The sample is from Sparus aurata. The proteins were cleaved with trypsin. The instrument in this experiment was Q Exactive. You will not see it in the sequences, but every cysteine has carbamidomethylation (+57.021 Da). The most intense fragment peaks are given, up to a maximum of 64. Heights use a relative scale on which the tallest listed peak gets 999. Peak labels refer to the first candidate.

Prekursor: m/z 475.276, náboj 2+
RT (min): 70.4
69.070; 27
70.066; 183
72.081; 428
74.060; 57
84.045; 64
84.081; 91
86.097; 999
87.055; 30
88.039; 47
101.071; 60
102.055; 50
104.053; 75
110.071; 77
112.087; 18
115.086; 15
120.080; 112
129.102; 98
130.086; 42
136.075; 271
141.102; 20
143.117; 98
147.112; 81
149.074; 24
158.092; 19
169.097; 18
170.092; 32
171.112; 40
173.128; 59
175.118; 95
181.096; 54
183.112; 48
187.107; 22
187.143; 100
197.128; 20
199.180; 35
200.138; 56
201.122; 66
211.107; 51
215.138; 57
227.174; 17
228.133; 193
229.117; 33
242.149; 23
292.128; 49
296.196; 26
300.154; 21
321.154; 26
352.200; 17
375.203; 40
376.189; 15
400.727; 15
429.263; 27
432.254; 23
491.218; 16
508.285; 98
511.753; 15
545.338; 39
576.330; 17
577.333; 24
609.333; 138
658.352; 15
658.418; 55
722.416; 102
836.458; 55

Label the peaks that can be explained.
175.118 y1, 508.285 y4, 609.333 y5, 722.416 y6, 836.458 y7, 228.133 b2, 158.092 y1-17, 321.154 y2-17, 211.107 b2-17, 200.138 a2, 143.117 internal-GI-28, 171.112 internal-GI, 187.143 internal-IT-28, 197.128 internal-IT-18, 215.138 internal-IT, 74.060 imm. T, 86.097 imm. L/I, 87.055 imm. N, 112.087 imm. R-17, 136.075 imm. Y

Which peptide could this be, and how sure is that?
1. INITGIYR	very high

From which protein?
DNA replication licensing factor MCM4 (MCM4, A0A671UPS9), residues 383 to 390.

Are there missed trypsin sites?
None present.

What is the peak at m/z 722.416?
m/z 722.416 = y6; the last 6 residues (ITGIYR), charge 1+.